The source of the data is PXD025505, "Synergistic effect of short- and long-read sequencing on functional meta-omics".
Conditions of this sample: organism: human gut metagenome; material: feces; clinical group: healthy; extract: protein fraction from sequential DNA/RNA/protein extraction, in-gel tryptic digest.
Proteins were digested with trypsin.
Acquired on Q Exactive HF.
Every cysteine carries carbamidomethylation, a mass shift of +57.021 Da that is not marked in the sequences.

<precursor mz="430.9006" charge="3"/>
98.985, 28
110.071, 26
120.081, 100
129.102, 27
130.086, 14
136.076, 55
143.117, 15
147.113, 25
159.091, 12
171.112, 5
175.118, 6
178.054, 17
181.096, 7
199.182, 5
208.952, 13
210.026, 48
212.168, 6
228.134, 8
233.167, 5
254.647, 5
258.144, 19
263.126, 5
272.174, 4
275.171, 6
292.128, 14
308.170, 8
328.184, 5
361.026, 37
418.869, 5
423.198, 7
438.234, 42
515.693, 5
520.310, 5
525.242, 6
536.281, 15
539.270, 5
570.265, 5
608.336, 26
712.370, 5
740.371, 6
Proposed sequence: LGHN[+0.9840]LFGIYQK - 98%
PTMs: deamidation on N4; Monoisotopic mass: 1289.6768 Da; Intensity explained: 62%; Backbone bonds with an ion: 9 of 10; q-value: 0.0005; Neutral mass: 1289.680 Da
Fragment matches: y1 147.113; y2 275.171; y3 438.234; y5 608.336; b2 171.112; b3 308.170; b4 423.198; b5 536.281; b7 740.371; y1-18 129.102; y1-17 130.086; y2-17 258.144; a2 143.117; int(YQ) 292.128; imm H 110.071; imm F 120.081; imm Y 136.076